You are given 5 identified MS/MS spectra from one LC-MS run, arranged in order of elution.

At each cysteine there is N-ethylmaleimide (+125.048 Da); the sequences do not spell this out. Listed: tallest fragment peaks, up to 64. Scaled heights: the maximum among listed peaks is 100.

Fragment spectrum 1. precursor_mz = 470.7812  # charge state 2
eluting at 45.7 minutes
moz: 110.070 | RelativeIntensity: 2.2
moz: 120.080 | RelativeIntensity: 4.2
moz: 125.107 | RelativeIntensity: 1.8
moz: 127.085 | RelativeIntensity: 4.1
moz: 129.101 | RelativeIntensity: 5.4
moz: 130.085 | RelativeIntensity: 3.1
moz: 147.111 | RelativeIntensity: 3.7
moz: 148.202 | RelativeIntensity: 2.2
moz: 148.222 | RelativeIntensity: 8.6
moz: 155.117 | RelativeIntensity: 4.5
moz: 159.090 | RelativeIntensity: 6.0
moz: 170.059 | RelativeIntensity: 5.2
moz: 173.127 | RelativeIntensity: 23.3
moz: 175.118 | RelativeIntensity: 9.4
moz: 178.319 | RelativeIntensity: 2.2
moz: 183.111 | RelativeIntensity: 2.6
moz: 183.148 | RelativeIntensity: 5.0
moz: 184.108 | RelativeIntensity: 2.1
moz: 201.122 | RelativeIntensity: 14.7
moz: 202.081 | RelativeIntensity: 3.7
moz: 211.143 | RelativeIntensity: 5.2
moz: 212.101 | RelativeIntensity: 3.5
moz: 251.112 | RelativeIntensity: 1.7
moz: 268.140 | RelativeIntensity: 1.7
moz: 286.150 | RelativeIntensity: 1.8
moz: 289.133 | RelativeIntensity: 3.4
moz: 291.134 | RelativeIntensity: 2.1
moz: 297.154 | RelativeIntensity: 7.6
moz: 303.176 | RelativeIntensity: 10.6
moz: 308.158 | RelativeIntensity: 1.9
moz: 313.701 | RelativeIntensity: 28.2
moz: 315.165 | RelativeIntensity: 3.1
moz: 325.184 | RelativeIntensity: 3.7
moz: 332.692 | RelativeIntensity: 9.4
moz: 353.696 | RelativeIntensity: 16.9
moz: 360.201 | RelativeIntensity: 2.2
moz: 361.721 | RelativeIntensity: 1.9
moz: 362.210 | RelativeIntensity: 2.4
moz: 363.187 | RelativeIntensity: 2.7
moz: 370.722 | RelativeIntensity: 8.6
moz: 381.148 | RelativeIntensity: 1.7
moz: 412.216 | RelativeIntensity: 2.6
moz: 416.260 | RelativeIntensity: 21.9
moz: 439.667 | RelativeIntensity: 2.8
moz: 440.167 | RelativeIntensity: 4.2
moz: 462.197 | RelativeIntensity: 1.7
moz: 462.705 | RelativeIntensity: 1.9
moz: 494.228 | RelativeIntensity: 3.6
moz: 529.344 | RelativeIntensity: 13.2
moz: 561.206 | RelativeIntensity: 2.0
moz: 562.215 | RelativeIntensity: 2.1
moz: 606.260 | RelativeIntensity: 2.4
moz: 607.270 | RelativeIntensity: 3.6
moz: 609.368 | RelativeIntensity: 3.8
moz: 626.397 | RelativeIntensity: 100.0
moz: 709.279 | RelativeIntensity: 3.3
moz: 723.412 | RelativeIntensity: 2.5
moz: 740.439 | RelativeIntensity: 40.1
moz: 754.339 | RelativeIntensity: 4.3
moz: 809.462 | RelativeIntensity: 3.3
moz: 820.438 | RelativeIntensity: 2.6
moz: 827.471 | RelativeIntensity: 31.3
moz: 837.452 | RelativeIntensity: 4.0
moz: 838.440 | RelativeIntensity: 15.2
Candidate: LSNPLIQR (prob. 0.99)
Mass error: -2.5 ppm; Backbone bonds with an ion: 7 of 7; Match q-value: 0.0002; Neutral mass: 939.548 Da; Order not shown by the fragments: none
Assigned peaks: 173.127: a2, 175.118: y1, 183.111: b2-H2O, 183.148: int. PL-CO, 184.108: int. NP-CO, 201.122: b2, 202.081: int. SN, 211.143: int. PL, 212.101: int. NP, 286.150: y2-NH3, 297.154: b3-H2O, 303.176: y2, 313.701: y5++, 315.165: b3, 325.184: int. NPL, 362.210: y6-NH3++, 370.722: y6++, 412.216: b4, 416.260: y3, 529.344: y4, 609.368: y5-NH3, 626.397: y5, 723.412: y6-NH3, 740.439: y6, 809.462: y7-H2O, 827.471: y7

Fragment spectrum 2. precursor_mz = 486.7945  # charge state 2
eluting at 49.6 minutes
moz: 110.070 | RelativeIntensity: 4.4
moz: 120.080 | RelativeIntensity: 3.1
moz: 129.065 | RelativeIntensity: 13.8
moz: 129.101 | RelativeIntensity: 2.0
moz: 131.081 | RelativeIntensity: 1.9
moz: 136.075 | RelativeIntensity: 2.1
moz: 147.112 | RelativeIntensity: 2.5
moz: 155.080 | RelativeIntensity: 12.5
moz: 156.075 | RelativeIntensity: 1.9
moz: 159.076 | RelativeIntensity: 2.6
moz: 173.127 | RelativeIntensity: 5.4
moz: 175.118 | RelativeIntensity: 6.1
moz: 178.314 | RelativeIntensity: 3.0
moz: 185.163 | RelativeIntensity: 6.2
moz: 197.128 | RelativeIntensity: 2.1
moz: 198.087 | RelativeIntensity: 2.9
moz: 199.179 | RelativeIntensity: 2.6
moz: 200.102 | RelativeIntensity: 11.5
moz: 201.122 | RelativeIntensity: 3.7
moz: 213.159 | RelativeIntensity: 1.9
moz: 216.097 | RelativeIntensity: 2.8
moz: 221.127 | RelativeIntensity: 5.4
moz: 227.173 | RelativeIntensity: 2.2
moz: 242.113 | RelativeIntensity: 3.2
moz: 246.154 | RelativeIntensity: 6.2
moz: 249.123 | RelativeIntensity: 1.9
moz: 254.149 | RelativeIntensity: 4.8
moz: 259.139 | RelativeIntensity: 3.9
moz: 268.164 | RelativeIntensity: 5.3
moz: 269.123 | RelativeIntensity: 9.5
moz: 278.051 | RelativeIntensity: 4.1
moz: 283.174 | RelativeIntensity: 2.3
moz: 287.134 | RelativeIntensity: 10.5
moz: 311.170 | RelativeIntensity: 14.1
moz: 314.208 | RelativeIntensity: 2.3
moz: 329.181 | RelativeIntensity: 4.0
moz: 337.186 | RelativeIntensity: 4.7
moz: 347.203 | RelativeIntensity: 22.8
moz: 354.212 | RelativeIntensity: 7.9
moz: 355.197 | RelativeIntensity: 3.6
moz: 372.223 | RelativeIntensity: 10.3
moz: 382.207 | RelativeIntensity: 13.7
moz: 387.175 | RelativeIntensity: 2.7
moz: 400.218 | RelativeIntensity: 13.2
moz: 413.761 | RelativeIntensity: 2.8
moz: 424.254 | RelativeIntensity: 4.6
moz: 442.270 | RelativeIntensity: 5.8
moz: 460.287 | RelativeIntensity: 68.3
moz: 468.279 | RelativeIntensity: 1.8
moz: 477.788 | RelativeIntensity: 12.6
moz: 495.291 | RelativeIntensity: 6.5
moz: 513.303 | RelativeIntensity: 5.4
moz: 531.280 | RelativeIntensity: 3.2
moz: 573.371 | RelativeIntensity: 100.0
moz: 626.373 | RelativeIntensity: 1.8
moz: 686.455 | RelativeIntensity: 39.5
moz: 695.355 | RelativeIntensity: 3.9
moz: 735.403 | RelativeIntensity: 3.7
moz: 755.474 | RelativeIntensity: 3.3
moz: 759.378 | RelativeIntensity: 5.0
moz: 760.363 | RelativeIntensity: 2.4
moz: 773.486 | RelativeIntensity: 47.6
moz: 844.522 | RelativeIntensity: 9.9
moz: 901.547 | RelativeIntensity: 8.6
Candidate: AGASLILTAR (prob. 0.99)
Mass error: -2.0 ppm; Backbone bonds with an ion: 9 of 9; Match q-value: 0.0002; Neutral mass: 971.574 Da; Order not shown by the fragments: none
Assigned peaks: 129.065: b2, 131.081: int. AS-CO, 159.076: int. AS, 173.127: int. SL-CO, 175.118: y1, 198.087: int. GAS-H2O, 199.179: int. LI-CO, 200.102: b3, 201.122: int. SL, 216.097: int. GAS, 227.173: int. LI, 246.154: y2, 259.139: a4, 269.123: b4-H2O, 287.134: b4, 314.208: int. SLI, 329.181: int. GASL, 347.203: y3, 372.223: a5, 382.207: b5-H2O, 400.218: b5, 413.761: y8-H2O++, 460.287: y4, 477.788: p-H2O++, 495.291: b6-H2O, 513.303: b6, 573.371: y5, 686.455: y6, 755.474: y7-H2O, 773.486: y7, 844.522: y8, 901.547: y9

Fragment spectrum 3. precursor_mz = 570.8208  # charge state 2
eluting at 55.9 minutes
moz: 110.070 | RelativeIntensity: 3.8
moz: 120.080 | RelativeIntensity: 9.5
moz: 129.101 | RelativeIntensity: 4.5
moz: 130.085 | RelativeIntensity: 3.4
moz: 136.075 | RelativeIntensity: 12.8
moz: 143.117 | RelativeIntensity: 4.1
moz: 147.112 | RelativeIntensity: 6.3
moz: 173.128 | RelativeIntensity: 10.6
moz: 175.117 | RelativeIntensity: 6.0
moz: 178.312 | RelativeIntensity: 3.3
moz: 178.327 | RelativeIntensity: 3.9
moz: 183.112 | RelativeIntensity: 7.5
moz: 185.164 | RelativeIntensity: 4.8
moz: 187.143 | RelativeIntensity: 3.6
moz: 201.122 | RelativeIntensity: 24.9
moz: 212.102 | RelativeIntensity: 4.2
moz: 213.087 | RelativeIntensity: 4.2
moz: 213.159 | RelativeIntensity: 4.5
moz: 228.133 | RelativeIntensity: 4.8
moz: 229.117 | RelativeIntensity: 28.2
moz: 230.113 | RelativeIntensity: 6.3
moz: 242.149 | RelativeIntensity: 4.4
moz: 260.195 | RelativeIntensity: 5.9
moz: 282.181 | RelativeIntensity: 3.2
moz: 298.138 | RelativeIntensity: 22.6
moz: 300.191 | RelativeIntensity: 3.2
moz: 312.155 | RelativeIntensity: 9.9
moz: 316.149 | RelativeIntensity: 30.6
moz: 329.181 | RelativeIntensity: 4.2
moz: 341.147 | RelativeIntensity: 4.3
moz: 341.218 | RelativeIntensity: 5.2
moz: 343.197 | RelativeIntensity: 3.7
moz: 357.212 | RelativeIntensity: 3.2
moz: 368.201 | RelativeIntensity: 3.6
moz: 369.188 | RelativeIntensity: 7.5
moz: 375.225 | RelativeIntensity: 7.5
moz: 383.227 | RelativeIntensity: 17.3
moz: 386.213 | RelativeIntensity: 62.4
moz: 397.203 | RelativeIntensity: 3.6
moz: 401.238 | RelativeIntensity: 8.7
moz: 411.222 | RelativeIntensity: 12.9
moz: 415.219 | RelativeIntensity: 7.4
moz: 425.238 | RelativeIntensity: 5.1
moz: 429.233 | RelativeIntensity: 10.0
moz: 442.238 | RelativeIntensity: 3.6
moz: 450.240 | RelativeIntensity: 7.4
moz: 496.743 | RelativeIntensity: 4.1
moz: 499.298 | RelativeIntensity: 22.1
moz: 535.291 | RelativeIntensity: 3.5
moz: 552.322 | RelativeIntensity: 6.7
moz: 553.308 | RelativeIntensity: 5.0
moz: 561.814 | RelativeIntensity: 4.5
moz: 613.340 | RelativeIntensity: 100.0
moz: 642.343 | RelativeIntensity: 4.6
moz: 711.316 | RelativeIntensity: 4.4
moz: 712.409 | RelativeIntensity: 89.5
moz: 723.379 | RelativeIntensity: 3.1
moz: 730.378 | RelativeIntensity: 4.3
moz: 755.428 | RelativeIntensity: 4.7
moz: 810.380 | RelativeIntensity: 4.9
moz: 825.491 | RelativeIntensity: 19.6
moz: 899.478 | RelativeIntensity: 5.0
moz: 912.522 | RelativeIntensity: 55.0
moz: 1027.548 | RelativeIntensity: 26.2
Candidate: LDSLVNLPNR (prob. 0.99)
Mass error: -2.5 ppm; Backbone bonds with an ion: 8 of 9; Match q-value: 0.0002; Neutral mass: 1139.627 Da; Order not shown by the fragments: P8-N9
Assigned peaks: 175.117: y1, 185.164: int. LV-CO, 201.122: a2, 212.102: int. PN, 213.159: int. LV, 228.133: int. NL, 229.117: b2, 282.181: int. SLV-H2O, 298.138: b3-H2O, 300.191: int. SLV, 316.149: b3, 368.201: y3-H2O, 369.188: y3-NH3, 386.213: y3, 401.238: a4, 411.222: b4-H2O, 415.219: int. DSLV, 429.233: b4, 499.298: y4, 561.814: p-H2O++, 613.340: y5, 642.343: b6, 712.409: y6, 755.428: b7, 825.491: y7, 912.522: y8, 1027.548: y9

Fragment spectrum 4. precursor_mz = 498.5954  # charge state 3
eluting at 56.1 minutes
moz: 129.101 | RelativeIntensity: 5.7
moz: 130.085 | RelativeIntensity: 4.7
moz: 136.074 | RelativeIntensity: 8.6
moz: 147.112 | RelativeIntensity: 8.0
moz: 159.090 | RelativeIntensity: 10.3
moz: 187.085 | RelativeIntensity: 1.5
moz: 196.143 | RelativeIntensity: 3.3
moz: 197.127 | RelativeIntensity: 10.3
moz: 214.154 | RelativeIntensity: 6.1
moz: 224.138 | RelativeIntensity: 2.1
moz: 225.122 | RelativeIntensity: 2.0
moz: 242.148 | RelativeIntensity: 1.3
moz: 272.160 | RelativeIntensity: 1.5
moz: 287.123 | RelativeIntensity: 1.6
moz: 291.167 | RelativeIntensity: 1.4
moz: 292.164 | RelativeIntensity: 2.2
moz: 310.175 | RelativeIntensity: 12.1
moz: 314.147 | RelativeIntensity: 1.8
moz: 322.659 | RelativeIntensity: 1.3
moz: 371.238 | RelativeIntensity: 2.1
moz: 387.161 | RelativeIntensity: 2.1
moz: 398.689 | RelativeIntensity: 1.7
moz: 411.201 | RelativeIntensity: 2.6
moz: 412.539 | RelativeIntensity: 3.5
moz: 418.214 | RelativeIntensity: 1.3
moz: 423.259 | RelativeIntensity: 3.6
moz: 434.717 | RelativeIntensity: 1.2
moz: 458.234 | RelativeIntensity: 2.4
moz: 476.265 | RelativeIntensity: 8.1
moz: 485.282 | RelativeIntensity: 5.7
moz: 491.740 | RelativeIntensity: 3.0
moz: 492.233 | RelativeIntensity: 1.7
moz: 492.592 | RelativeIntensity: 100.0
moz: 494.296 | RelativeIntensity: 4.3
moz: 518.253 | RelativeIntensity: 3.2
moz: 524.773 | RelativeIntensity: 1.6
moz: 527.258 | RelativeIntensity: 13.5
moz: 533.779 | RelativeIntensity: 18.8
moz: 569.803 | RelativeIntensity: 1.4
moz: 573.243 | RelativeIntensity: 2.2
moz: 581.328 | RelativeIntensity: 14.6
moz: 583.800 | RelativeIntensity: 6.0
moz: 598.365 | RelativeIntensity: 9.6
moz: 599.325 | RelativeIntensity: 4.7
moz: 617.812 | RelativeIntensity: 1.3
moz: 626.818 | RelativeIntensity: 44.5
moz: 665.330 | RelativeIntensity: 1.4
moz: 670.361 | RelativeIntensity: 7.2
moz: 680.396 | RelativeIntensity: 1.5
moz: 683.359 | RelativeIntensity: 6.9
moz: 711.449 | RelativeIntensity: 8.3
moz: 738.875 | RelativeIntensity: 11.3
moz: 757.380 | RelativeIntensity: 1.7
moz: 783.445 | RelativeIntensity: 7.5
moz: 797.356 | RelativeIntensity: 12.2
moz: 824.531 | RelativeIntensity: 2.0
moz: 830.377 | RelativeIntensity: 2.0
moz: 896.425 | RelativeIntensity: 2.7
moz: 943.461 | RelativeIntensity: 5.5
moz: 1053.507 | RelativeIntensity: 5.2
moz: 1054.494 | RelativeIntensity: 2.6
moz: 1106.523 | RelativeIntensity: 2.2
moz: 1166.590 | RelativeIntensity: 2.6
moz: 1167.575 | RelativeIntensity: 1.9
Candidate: QLWDRDVSAIYK (prob. 0.99)
Mass error: -2.0 ppm; Backbone bonds with an ion: 10 of 11; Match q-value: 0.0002; Neutral mass: 1492.764 Da; Order not shown by the fragments: R5-D6
Assigned peaks: 129.101: y1-H2O, 130.085: y1-NH3, 136.074: Y immonium, 147.112: y1, 159.090: W immonium, 214.154: a2, 224.138: b2-H2O, 225.122: b2-NH3, 242.148: b2, 272.160: int. SAI, 291.167: y5++, 292.164: y2-H2O, 310.175: y2, 387.161: int. DRD, 398.689: b6-H2O++, 411.201: b3-NH3, 418.214: y10+++, 423.259: y3, 458.234: int. RDVS, 476.265: y8++, 491.740: b8-H2O++, 492.233: b8-NH3++, 492.592: p-H2O+++, 494.296: y4, 524.773: y9-H2O++, 527.258: b9-H2O++, 533.779: y9++, 573.243: int. WDRD, 581.328: y5, 583.800: b10-H2O++, 617.812: y10-H2O++, 626.818: y10++, 665.330: b11-H2O++, 680.396: y6, 683.359: y11++, 797.356: b6-NH3, 896.425: b7-NH3, 1053.507: b9-H2O, 1054.494: b9-NH3, 1166.590: b10-H2O, 1167.575: b10-NH3
Probable second peptide in the scan: RLSQLLLANNPVR/3 at m/z 498.63, with 371.238: y3, 485.282: b4, 598.365: b5, 599.325: y5, 670.361: y6, 711.449: b6, 783.445: y7, 824.531: b7

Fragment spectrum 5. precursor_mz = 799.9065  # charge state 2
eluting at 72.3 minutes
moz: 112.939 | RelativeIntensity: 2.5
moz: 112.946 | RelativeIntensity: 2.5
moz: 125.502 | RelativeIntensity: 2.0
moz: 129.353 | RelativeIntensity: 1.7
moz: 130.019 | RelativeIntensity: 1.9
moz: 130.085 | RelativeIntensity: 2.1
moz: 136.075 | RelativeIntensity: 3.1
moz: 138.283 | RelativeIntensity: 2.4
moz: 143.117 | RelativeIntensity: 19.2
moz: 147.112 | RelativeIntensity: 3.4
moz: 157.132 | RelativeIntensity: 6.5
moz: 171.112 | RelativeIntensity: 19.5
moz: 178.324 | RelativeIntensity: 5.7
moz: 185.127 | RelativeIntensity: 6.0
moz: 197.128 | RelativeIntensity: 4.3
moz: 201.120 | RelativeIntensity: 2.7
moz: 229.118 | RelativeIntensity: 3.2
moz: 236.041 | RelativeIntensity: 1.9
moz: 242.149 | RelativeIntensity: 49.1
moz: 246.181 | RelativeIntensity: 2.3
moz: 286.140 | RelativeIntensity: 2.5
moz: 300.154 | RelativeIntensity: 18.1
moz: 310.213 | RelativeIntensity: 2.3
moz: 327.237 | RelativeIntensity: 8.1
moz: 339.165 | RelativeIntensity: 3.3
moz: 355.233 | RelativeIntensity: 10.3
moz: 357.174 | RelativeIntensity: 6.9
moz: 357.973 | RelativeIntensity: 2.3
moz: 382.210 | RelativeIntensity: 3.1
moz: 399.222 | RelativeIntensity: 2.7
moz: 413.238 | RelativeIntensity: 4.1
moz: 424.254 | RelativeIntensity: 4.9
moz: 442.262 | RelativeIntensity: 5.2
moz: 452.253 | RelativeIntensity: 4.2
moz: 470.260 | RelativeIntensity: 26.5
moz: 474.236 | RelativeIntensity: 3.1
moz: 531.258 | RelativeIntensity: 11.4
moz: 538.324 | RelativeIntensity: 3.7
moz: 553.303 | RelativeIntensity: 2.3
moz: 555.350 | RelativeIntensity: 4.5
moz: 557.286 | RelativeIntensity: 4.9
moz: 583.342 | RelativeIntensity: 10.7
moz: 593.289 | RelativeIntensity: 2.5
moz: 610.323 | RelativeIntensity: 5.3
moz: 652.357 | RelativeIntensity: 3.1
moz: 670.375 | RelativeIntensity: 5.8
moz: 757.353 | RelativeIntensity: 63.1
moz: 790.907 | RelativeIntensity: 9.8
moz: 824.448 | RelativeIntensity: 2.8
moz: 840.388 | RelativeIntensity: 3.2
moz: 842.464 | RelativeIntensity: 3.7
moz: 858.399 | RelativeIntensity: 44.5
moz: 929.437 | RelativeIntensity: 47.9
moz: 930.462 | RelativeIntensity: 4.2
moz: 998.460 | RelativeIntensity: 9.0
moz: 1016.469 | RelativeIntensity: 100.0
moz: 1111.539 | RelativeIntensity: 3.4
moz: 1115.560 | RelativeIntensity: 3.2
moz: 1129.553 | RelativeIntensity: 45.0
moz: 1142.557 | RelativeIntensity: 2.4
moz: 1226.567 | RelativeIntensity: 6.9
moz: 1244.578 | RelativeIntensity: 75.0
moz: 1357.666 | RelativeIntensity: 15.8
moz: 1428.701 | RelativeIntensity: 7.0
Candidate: GIALDLSATPEGCVK (prob. 0.99)
Mass error: -2.3 ppm; Backbone bonds with an ion: 12 of 14; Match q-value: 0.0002; Neutral mass: 1597.798 Da; Order not shown by the fragments: G1-I2, P10-E11
Assigned peaks: 130.085: y1-NH3, 143.117: a2, 147.112: y1, 157.132: int. IA-CO, 171.112: b2, 185.127: int. IA, 229.118: int. LD, 242.149: b3, 246.181: y2, 300.154: int. ALD, 327.237: a4, 355.233: b4, 357.174: int. SATP, 413.238: int. IALD, 442.262: a5, 452.253: b5-H2O, 470.260: b5, 474.236: y3, 531.258: y4, 555.350: a6, 583.342: b6, 670.375: b7, 757.353: y6, 790.907: p-H2O++, 824.448: b9-H2O, 840.388: y7-H2O, 842.464: b9, 858.399: y7, 929.437: y8, 998.460: y9-H2O, 1016.469: y9, 1111.539: y10-H2O, 1129.553: y10, 1226.567: y11-H2O, 1244.578: y11, 1357.666: y12, 1428.701: y13

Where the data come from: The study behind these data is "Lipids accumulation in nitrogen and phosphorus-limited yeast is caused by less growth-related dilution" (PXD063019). The study's record names Yarrowia lipolytica and Rhodotorula toruloides. Sample details: strain: IFO0880; material: cells; method: label-free data-dependent acquisition, Orbitrap Fusion Lumos. Protein digestion was performed with trypsin. Fragment ions were generated by HCD.